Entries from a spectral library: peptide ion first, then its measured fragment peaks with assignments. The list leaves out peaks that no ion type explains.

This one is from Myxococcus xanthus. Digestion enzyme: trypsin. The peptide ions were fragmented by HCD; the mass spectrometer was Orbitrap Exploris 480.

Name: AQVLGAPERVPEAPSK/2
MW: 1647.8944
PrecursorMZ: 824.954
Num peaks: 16
299.171 79 b3
331.198 100 y3
402.236 49 y4
540.312 18 b6
628.328 23 y6
675.873 32 y13++
725.405 35 y14++
815.946 24 precursor-H2O++
1021.585 29 b10
1109.593 98 y10
1180.636 25 y11
1237.651 86 y12
1247.669 43 b12
1318.711 86 b13
1350.753 48 y13
1449.816 23 y14
Confidence: near certain

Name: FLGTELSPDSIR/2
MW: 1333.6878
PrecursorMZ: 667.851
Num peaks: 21
261.158 24 b2
270.109 7 int(GTE-H2O)
288.118 4 int(GTE)
288.203 6 y2
318.181 9 b3
375.236 12 y3
528.769 8 y10-H2O++
530.260 6 b5-H2O
548.270 4 b5
585.308 4 y11-H2O++
587.314 33 y5
658.840 7 precursor-H2O++
674.347 52 y6
787.430 44 y7
916.473 31 y8
1017.519 14 y9
1056.536 9 y10-H2O
1057.520 7 y10-NH3
1074.542 100 y10
1187.617 4 y11
1188.611 4 y11 13C
Confidence: near certain